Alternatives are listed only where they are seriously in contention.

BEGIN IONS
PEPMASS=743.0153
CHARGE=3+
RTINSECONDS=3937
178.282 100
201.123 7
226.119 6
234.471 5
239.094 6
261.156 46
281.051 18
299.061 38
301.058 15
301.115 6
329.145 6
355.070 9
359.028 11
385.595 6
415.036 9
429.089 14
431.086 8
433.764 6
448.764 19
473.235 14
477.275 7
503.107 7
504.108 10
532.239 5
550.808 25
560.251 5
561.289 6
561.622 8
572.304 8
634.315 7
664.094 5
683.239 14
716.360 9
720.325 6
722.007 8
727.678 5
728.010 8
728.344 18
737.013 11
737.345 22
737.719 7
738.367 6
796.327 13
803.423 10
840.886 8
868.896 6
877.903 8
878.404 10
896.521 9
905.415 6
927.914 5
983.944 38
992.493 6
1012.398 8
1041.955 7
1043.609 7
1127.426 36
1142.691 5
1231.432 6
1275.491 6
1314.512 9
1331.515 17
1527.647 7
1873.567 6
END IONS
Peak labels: y2 (261.156); b18^2 (983.944); b10 (1127.426); y10^2 (550.808); precursor-NH3^3 (737.345); y8^2 (448.764); b12 (1331.515); y4 (473.235); b6 (683.239); b7 (796.327); precursor-H2O^3 (737.013); b16^2 M+1 (878.404); y8 (896.521); y13^2 (716.360); b16^2 (877.903); y5 (572.304); b9 (1012.398); y9^2 (477.275); b14 (1527.647); b16-H2O^2 (868.896)
Best hit: (-17.03)-QDGFDHLTDDFGPVKVPDNK
How sure: very high, 99%
Modified residues: cyclisation to pyroglutamate on the N-terminus
Calculated mass: 2226.0229 Da
Error: +0.5 ppm
Cleavages seen: 10 of 19
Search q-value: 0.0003
Measured neutral mass: 2226.024 Da

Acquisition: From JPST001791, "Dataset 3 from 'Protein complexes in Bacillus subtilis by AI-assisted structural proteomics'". Biological source: Bacillus subtilis subsp. subtilis str. 168. Sample details: strain: 168; material: cells, soluble proteome; treatment: in-cell crosslinking with DSSO; extract: crosslinked peptides enriched by cation exchange and size exclusion chromatography. Digestion was done with trypsin. Mass spectrometer used: Orbitrap Fusion Lumos.